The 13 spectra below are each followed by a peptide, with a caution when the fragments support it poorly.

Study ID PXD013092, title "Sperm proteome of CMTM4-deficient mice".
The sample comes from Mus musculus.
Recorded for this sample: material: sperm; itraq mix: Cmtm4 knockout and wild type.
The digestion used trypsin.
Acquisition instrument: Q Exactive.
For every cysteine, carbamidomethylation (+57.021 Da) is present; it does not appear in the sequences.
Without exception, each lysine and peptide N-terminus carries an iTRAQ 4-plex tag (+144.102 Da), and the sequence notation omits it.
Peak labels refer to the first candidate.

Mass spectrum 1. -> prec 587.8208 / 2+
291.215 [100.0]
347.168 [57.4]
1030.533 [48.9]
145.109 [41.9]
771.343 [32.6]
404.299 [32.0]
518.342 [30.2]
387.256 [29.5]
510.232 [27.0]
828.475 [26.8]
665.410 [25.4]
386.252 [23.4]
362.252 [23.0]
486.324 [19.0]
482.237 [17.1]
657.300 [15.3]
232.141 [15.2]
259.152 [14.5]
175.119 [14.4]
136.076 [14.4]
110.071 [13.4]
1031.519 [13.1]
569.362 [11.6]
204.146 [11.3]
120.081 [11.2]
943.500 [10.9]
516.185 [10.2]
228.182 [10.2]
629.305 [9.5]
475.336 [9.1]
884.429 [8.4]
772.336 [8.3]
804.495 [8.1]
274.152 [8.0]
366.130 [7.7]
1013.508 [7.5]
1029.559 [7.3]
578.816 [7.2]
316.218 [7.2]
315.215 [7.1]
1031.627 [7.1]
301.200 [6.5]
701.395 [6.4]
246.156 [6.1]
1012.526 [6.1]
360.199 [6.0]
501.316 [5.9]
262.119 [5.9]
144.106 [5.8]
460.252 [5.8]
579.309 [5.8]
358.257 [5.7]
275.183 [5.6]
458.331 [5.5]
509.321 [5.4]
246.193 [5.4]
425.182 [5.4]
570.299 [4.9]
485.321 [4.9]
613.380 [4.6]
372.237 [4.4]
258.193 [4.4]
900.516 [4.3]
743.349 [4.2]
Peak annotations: 291.215 -> y1 +K | 404.299 -> y2 +I | 518.342 -> y3 +N | 665.410 -> y4 +F | 828.475 -> y5 +Y | 943.500 -> y6 +D | 232.141 -> b1 +S | 347.168 -> b2 +D | 510.232 -> b3 +Y | 657.300 -> b4 +F | 771.343 -> b5 +N | 884.429 -> b6 +I | 501.316 -> y3-NH3 | 204.146 -> a1 | 482.237 -> a3 | 629.305 -> a4 | 743.349 -> a5 | 578.816 -> precursor-H2O^2+ | 579.309 -> precursor-NH3^2+ | 262.119 -> int(FN) | 425.182 -> int(YFN) | 120.081 -> imm F | 136.076 -> imm Y | 145.109 -> tag ion
Leading candidate: SDYFNIK - very high, 99%
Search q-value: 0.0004 | From protein: Sperm equatorial segment protein 1 (Spesp1, Q9D5A0) | Position in protein: 344-350

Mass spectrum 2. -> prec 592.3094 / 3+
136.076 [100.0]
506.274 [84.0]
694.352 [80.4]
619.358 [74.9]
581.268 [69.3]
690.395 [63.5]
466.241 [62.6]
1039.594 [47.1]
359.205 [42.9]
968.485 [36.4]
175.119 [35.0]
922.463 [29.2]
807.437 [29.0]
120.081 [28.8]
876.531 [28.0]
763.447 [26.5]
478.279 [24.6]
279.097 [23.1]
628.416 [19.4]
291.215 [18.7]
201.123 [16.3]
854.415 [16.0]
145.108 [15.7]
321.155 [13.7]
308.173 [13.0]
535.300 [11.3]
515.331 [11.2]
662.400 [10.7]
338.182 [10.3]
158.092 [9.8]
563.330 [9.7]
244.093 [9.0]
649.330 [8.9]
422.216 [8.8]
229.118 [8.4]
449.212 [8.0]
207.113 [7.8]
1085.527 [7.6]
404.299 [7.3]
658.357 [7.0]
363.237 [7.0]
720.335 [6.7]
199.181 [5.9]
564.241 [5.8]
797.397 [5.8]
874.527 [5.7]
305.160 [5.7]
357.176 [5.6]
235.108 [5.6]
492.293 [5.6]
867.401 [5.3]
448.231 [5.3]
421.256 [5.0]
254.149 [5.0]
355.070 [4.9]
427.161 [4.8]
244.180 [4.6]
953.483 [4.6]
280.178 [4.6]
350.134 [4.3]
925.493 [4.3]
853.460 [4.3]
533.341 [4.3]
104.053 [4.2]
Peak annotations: 175.119 -> y1 +R | 338.182 -> y2 +Y | 466.241 -> y3 +Q | 581.268 -> y4 +D | 694.352 -> y5 +L | 807.437 -> y6 +I | 922.463 -> y7 +D | 1085.527 -> y8 +Y | 244.180 -> b1 +V | 359.205 -> b2 +D | 506.274 -> b3 +F | 619.358 -> b4 +L | 690.395 -> b5 +A | 853.460 -> b6 +Y | 968.485 -> b7 +D | 158.092 -> y1-NH3 | 321.155 -> y2-NH3 | 448.231 -> y3-H2O | 449.212 -> y3-NH3 | 564.241 -> y4-NH3 | 478.279 -> a3 | 662.400 -> a5 | 201.123 -> int(DI-CO) | 207.113 -> int(AY-CO) | 229.118 -> int(DI) | 235.108 -> int(AY) | 244.093 -> int(DQ) | 279.097 -> int(YD) | 350.134 -> int(AYD) | 357.176 -> int(LDQ) | 120.081 -> imm F | 136.076 -> imm Y | 145.108 -> tag ion
Leading candidate: VDFLAYDILDQYR - very high, 99%
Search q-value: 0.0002

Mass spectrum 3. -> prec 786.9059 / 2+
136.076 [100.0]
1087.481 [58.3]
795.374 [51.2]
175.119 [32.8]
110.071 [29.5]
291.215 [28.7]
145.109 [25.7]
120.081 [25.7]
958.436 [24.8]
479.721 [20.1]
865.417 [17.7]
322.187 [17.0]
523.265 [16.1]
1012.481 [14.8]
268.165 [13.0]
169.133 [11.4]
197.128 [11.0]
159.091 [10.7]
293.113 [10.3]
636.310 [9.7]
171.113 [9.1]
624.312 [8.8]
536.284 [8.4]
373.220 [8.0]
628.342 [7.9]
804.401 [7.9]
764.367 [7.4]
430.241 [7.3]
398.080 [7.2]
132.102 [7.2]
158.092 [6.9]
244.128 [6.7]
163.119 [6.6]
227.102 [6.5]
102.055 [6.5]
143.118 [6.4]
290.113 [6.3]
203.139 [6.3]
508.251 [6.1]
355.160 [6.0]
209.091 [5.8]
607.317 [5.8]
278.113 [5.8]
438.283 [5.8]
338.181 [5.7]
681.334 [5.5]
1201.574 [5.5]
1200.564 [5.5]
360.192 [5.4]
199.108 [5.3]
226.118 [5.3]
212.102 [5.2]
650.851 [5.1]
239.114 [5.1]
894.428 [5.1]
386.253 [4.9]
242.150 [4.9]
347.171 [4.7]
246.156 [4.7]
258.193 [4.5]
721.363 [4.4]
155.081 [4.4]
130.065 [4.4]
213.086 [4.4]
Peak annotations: 132.102 -> y1 +L | 203.139 -> y2 +A | 523.265 -> b3 +YSQ | 624.312 -> b4 +T | 681.334 -> b5 +G | 795.374 -> b6 +N | 958.436 -> b7 +Y | 1087.481 -> b8 +E | 1200.564 -> b9 +L | 242.150 -> int(AVA) | 102.055 -> imm E | 136.076 -> imm Y | 145.109 -> tag ion | 1201.574 -> b9 13C
Leading candidate: YSQTGNYELAVAL - very high, 99%
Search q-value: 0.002 | From protein: Dolichyl-diphosphooligosaccharide--protein glycosyltransferase 48 kDa subunit (Ddost, O54734) | Position in protein: 268-280

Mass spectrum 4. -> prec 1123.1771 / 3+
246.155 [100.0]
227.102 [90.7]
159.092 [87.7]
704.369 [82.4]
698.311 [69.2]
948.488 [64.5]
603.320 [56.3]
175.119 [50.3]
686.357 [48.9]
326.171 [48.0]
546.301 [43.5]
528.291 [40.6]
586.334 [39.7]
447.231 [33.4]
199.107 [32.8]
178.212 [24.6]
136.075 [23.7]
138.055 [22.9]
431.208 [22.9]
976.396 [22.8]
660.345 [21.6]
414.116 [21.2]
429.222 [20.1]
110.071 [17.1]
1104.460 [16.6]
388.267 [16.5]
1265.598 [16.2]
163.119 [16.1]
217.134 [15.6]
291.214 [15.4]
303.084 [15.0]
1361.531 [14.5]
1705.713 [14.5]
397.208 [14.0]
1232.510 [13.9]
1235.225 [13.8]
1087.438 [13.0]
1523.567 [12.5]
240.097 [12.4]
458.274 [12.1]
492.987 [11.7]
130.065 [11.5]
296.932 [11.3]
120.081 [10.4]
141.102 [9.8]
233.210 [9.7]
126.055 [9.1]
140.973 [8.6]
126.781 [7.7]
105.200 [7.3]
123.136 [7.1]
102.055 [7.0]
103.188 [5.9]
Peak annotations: 175.119 -> y1 +R | 246.155 -> y2 +A | 698.311 -> y6 | 976.396 -> y8 +YD | 1104.460 -> y9 +Q | 1232.510 -> y10 +Q | 1705.713 -> y14 | 447.231 -> b3 +NTS | 546.301 -> b4 +V | 603.320 -> b5 +G | 704.369 -> b6 +T | 948.488 -> b8 +PF | 1265.598 -> b10 +WM | 1087.438 -> y9-NH3 | 429.222 -> b3-H2O | 528.291 -> b4-H2O | 686.357 -> b6-H2O | 199.107 -> int(TP) | 227.102 -> int(PE) | 326.171 -> int(PEV) | 397.208 -> int(APEV) | 431.208 -> int(PFW) | 102.055 -> imm E | 120.081 -> imm F | 136.075 -> imm Y | 159.092 -> imm W
Leading candidate: NTSVGTPFWMAPEVIACEQQYDSSYDAR as its M+1 isotope - high, 90%
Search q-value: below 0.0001 | From protein: Myosin-IIIb (Myo3b, Q1EG27) | Position in protein: 177-204

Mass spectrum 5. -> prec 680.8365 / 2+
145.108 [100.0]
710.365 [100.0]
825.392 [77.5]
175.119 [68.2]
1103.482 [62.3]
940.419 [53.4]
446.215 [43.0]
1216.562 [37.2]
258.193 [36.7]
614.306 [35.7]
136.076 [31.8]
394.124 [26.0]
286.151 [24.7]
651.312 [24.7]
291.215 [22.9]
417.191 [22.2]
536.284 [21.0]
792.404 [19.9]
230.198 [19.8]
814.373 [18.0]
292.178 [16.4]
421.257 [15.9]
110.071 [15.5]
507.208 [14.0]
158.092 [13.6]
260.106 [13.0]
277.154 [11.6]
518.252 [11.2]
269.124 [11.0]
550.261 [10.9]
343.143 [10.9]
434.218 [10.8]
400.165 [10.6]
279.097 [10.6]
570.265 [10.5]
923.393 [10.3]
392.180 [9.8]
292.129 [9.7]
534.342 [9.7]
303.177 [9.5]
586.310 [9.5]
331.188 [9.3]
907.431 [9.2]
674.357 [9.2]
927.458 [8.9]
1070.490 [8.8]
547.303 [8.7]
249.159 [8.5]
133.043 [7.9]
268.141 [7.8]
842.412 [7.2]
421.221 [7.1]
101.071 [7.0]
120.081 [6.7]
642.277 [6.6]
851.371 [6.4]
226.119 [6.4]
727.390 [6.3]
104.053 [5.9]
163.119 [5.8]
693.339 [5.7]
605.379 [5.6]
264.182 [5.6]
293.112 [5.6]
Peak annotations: 175.119 -> y1 +R | 303.177 -> y2 +Q | 434.218 -> y3 +M | 547.303 -> y4 +L | 710.365 -> y5 +Y | 825.392 -> y6 +D | 940.419 -> y7 +N(+0.98) | 1103.482 -> y8 +Y | 258.193 -> b1 +I | 421.257 -> b2 +Y | 536.284 -> b3 +N(+0.98) | 651.312 -> b4 +D | 814.373 -> b5 +Y | 927.458 -> b6 +L | 158.092 -> y1-NH3 | 286.151 -> y2-NH3 | 417.191 -> y3-NH3 | 693.339 -> y5-NH3 | 923.393 -> y7-NH3 | 230.198 -> a1 | 249.159 -> int(YL-CO) | 260.106 -> int(MQ) | 277.154 -> int(YL) | 279.097 -> int(YN(+0.98)) | 392.180 -> int(DYL) | 394.124 -> int(YN(+0.98)D) | 507.208 -> int(N(+0.98)DYL) | 101.071 -> imm Q | 104.053 -> imm M | 136.076 -> imm Y | 145.108 -> tag ion
Leading candidate: IYN(+0.98)DYLMQR - very high, 99%
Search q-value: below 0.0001 | From protein: Cilia- and flagella-associated protein 53 (Cfap53, Q9D439) | Position in protein: 341-349

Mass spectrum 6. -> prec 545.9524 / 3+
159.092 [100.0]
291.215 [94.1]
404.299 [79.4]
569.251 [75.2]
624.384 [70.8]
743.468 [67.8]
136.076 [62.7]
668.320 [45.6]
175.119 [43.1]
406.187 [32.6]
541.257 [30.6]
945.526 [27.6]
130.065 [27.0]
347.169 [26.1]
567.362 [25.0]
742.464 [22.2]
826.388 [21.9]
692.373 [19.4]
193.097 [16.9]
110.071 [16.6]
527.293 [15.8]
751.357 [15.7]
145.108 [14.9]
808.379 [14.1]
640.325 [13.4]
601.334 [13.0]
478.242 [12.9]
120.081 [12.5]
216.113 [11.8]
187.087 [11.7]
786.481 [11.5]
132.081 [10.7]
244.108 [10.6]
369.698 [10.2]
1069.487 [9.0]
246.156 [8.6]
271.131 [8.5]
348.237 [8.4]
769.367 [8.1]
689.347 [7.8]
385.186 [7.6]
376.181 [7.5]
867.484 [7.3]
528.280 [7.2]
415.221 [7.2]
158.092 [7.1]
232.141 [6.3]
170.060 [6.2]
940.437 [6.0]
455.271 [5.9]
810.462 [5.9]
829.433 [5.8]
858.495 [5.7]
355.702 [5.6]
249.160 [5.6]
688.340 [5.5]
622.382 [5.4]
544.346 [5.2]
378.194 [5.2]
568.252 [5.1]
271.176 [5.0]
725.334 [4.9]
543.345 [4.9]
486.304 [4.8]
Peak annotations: 291.215 -> y1 +K | 404.299 -> y2 +I | 567.362 -> y3 +Y | 624.384 -> y4 +G | 810.462 -> y5 +W | 867.484 -> y6 +G | 246.156 -> b1 +T | 406.187 -> b2 +C | 569.251 -> b3 +Y | 668.320 -> b4 +V | 769.367 -> b5 +T | 826.388 -> b6 +G | 1069.487 -> b8 +WG | 751.357 -> b5-H2O | 808.379 -> b6-H2O | 378.194 -> a2 | 541.257 -> a3 | 640.325 -> a4 | 216.113 -> int(GW-CO) | 244.108 -> int(GW) | 136.076 -> imm Y | 159.092 -> imm W | 145.108 -> tag ion
Leading candidate: TCYVTGWGYIK - very high, 99%
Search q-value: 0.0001 | From protein: Acrosin (Acr, P23578) | Position in protein: 177-187

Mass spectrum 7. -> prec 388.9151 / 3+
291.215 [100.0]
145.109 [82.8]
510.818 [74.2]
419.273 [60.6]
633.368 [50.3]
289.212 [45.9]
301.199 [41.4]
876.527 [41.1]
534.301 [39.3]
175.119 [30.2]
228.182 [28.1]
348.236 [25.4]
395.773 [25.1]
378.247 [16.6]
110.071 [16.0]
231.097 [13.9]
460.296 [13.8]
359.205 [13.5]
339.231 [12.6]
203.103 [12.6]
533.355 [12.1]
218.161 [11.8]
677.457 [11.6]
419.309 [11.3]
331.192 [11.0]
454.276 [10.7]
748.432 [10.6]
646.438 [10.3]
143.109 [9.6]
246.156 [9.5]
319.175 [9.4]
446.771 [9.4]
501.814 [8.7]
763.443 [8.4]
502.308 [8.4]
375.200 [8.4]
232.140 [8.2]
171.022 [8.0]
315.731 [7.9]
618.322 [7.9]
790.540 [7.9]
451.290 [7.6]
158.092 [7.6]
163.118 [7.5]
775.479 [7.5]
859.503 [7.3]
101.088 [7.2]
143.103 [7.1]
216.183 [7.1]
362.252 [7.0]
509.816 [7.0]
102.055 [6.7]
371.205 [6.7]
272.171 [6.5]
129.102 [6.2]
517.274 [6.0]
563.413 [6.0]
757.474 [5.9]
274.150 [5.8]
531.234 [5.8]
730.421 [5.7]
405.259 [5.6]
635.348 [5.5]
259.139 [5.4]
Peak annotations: 175.119 -> y1 +R | 246.156 -> y2 +A | 375.200 -> y3 +E | 635.348 -> y5 +FL | 454.276 -> y6^2+ +K | 677.457 -> b3 +LKF | 339.231 -> b3^2+ | 790.540 -> b4 +L | 395.773 -> b4^2+ | 460.296 -> b5^2+ +E | 158.092 -> y1-NH3 | 618.322 -> y5-NH3 | 451.290 -> b5-H2O^2+ | 102.055 -> imm E | 145.109 -> tag ion
Leading candidate: LKFLEAR - moderate, 80%; alternatively KLFELAR - very low, 10%

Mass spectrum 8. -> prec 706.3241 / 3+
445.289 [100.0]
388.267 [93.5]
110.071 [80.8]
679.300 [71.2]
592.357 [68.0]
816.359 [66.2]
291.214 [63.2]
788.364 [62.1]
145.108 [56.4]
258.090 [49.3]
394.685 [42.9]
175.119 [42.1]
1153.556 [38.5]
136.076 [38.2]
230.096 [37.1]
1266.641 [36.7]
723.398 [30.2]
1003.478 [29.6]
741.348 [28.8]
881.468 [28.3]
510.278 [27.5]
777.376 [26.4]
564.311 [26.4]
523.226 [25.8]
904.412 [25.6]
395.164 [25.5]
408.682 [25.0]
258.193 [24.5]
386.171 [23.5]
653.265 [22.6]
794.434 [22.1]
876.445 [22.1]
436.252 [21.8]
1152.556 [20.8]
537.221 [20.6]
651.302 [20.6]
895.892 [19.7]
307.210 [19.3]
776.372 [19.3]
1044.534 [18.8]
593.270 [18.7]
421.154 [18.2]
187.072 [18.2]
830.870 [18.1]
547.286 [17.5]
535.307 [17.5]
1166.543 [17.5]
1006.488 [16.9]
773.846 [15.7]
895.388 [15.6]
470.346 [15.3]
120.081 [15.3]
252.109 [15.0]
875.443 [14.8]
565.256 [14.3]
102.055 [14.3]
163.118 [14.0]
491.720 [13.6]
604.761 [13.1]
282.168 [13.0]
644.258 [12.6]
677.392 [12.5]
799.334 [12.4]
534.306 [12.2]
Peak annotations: 291.214 -> y1 +K | 388.267 -> y2 +P | 445.289 -> y3 +G | 592.357 -> y4 +F | 723.398 -> y5 +M | 794.434 -> y6 +A | 881.468 -> y7 +S | 1044.534 -> y8 +Y | 565.256 -> b3 +PYC | 679.300 -> b4 +N | 816.359 -> b5 +H | 408.682 -> b5^2+ | 537.221 -> b7^2+ +PC | 799.334 -> b5-NH3 | 653.265 -> b9-H2O^2+ | 651.302 -> a4 | 788.364 -> a5 | 230.096 -> int(PC-CO) | 252.109 -> int(NH) | 258.090 -> int(PC) | 421.154 -> int(PCY) | 110.071 -> imm H | 120.081 -> imm F | 136.076 -> imm Y | 145.108 -> tag ion
Leading candidate: PYCNHPCYSAMFGPK - very high, 99%
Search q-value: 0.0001 | From protein: Cysteine-rich protein 1 (Crip1, P63254) | Position in protein: 50-64

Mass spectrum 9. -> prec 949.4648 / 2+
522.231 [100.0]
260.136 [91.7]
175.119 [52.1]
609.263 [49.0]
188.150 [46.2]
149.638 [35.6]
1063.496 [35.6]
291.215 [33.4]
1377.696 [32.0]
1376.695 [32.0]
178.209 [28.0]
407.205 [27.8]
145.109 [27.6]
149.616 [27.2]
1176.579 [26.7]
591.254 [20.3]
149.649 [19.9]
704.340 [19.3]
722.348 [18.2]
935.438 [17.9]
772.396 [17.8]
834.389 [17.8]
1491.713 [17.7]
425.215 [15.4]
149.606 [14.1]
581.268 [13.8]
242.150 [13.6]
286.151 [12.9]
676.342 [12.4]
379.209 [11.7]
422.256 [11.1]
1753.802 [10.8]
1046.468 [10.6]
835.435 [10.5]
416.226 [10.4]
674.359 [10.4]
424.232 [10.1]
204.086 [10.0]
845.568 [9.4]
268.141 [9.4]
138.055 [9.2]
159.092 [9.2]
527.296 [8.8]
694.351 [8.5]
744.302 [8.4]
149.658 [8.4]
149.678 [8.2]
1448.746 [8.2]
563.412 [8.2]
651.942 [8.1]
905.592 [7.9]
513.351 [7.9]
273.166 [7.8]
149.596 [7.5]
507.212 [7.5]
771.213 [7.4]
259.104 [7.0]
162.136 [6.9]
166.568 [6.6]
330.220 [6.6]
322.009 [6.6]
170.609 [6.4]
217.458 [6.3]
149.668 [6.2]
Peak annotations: 175.119 -> y1 +R | 674.359 -> y6 | 834.389 -> y7 +C | 935.438 -> y8 +T | 1063.496 -> y9 +Q | 1176.579 -> y10 +I | 1376.695 -> y12 +SI | 1491.713 -> y13 +N(+0.98) | 260.136 -> b1 +D | 407.205 -> b2 +F | 522.231 -> b3 +N(+0.98) | 609.263 -> b4 +S | 722.348 -> b5 +I | 835.435 -> b6 +I | 286.151 -> y2-NH3 | 1046.468 -> y9-NH3 | 591.254 -> b4-H2O | 704.340 -> b5-H2O | 379.209 -> a2 | 581.268 -> a4 | 694.351 -> a5 | 242.150 -> int(IQ) | 259.104 -> int(SGN) | 145.109 -> tag ion | 1377.696 -> y12 13C
Leading candidate: DFN(+0.98)SIIQTCSGNIQR - very high, 99%
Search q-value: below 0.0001 | From protein: Syntaxin-12 (Stx12, Q9ER00) | Position in protein: 21-35

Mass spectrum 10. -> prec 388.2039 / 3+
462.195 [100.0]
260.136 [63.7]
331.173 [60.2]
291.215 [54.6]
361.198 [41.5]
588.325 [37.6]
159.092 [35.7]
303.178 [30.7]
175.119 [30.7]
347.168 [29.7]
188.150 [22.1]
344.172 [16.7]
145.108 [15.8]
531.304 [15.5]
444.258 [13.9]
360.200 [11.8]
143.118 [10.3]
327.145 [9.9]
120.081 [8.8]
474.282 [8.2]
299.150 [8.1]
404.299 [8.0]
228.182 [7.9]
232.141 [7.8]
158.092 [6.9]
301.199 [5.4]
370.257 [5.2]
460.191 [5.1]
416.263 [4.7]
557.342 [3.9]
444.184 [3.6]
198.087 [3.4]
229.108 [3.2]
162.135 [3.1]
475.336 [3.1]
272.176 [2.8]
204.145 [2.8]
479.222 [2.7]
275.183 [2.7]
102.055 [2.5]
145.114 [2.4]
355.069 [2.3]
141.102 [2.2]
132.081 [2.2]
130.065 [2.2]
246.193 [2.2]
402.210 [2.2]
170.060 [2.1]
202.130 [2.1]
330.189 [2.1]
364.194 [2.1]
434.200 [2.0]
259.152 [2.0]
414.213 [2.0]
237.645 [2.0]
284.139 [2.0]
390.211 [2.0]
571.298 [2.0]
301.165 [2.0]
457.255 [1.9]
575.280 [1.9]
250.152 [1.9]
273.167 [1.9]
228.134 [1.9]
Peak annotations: 175.119 -> y1 +R | 361.198 -> y2 +W | 474.282 -> y3 +L | 237.645 -> y3^2+ | 531.304 -> y4 +G | 588.325 -> y5 +G | 232.141 -> b1 +S | 347.168 -> b2 +S(+27.99) | 462.195 -> b3 +D | 575.280 -> b4 +L | 158.092 -> y1-NH3 | 344.172 -> y2-NH3 | 457.255 -> y3-NH3 | 571.298 -> y5-NH3 | 444.184 -> b3-H2O | 204.145 -> a1 | 434.200 -> a3 | 228.134 -> int(LGG) | 414.213 -> int(GGLW) | 159.092 -> imm W | 145.108 -> tag ion
Leading candidate: SS(+27.99)DLGGLWR - low, 55%; alternatively S(+27.99)SDLGGLWR - very low, 35%
From protein: Flavin-containing monooxygenase 1 (Fmo1, P50285) | Position in protein: 34-42

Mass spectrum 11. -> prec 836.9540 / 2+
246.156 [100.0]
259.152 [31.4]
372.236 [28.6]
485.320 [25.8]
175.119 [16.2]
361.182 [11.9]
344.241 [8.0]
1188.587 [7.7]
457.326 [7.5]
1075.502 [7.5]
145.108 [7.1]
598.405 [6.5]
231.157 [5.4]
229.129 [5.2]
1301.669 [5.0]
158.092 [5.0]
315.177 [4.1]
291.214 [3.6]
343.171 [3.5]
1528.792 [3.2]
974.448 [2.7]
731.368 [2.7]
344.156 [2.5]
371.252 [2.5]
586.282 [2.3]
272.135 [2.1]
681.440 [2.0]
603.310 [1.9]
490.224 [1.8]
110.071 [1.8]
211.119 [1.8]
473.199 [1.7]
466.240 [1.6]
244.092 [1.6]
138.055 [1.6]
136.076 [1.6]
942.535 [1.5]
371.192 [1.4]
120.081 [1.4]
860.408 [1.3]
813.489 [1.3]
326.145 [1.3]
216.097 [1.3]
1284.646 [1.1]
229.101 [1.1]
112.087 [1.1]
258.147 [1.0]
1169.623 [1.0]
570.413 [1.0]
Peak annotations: 175.119 -> y1 +R | 246.156 -> y2 +A | 361.182 -> y3 +N(+0.98) | 490.224 -> y4 +E | 603.310 -> y5 +L | 731.368 -> y6 +Q | 860.408 -> y7 +E | 974.448 -> y8 +N | 1075.502 -> y9 +T | 1188.587 -> y10 +L | 1301.669 -> y11 +L | 259.152 -> b1 +N | 372.236 -> b2 +I | 485.320 -> b3 +L | 598.405 -> b4 +L | 813.489 -> b6 +TN | 942.535 -> b7 +E | 158.092 -> y1-NH3 | 229.129 -> y2-NH3 | 343.171 -> y3-H2O | 344.156 -> y3-NH3 | 473.199 -> y4-NH3 | 586.282 -> y5-NH3 | 1284.646 -> y11-NH3 | 681.440 -> b5-H2O | 231.157 -> a1 | 344.241 -> a2 | 457.326 -> a3 | 570.413 -> a4 | 216.097 -> int(TN) | 244.092 -> int(NE) | 371.192 -> int(EQL) | 112.087 -> imm R-NH3 | 145.108 -> tag ion
Leading candidate: NILLTNEQLEN(+0.98)AR - very high, 99%
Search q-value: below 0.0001 | From protein: Sideroflexin-1 (Sfxn1, Q99JR1) | Position in protein: 36-48

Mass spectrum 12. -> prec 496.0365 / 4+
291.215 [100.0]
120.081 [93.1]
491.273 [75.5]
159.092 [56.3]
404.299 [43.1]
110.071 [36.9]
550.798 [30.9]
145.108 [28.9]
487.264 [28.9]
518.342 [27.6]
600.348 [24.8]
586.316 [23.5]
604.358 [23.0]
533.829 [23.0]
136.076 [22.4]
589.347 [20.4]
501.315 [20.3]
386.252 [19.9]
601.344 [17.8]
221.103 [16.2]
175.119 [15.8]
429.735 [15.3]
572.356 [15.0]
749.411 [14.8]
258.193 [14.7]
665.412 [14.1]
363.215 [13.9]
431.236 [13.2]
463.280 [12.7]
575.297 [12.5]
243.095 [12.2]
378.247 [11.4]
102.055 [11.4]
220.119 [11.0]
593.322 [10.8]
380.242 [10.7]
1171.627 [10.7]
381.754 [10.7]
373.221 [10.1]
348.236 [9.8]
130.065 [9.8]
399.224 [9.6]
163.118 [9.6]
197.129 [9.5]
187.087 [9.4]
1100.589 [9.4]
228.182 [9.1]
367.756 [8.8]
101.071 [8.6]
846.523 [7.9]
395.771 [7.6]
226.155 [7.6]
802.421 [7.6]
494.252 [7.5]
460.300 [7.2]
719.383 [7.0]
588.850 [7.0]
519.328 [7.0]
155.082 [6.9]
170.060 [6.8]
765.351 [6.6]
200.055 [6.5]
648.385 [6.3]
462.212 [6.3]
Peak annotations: 291.215 -> y1 +K | 395.771 -> y4^2+ +NLK | 460.300 -> y5^2+ +E | 533.829 -> y6^2+ +F | 258.193 -> b1 +I | 373.221 -> b2 +D | 487.264 -> b3 +N | 600.348 -> b4 +L | 588.850 -> y7-H2O^2+ | 589.347 -> y7-NH3^2+ | 572.356 -> a4 | 462.212 -> int(WQF) | 575.297 -> int(LWQF) | 101.071 -> imm Q | 102.055 -> imm E | 120.081 -> imm F | 159.092 -> imm W | 145.108 -> tag ion
Leading candidate: IDNLWQFENLKK as its M+1 isotope - high, 95%
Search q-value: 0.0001 | From protein: Dynein regulatory complex subunit 3 (Drc3, Q9D5E4) | Position in protein: 58-69

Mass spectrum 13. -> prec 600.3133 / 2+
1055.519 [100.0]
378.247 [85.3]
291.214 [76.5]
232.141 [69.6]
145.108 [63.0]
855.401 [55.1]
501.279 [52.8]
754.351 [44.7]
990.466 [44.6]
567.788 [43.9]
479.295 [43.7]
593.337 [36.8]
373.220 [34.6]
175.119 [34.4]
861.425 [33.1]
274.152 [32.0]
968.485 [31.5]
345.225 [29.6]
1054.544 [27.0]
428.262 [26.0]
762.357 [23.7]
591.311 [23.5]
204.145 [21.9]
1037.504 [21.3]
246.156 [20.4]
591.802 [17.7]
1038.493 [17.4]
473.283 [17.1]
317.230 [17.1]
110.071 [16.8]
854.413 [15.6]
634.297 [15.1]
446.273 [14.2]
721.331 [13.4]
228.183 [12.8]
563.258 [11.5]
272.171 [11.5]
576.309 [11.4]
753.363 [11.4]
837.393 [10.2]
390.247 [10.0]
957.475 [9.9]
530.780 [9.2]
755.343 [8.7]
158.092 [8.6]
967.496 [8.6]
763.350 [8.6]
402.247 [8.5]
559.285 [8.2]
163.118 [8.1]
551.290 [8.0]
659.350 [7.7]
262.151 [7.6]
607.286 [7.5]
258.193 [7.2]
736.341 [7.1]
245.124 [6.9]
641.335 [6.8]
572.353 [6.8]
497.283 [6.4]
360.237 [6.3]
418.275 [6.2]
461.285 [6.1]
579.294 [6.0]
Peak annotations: 291.214 -> y1 +K | 378.247 -> y2 +S | 479.295 -> y3 +T | 754.351 -> y5 +CN(+0.98) | 855.401 -> y6 +T | 968.485 -> y7 +L | 232.141 -> b1 +S | 345.225 -> b2 +L | 446.273 -> b3 +T | 721.331 -> b5 +CN(+0.98) | 360.237 -> y2-H2O | 461.285 -> y3-H2O | 576.309 -> y4-H2O | 736.341 -> y5-H2O | 837.393 -> y6-H2O | 428.262 -> b3-H2O | 204.145 -> a1 | 317.230 -> a2 | 418.275 -> a3 | 591.311 -> precursor-H2O^2+ | 591.802 -> precursor-NH3^2+ | 145.108 -> tag ion
Leading candidate: SLTCN(+0.98)TSK - very high, 99%
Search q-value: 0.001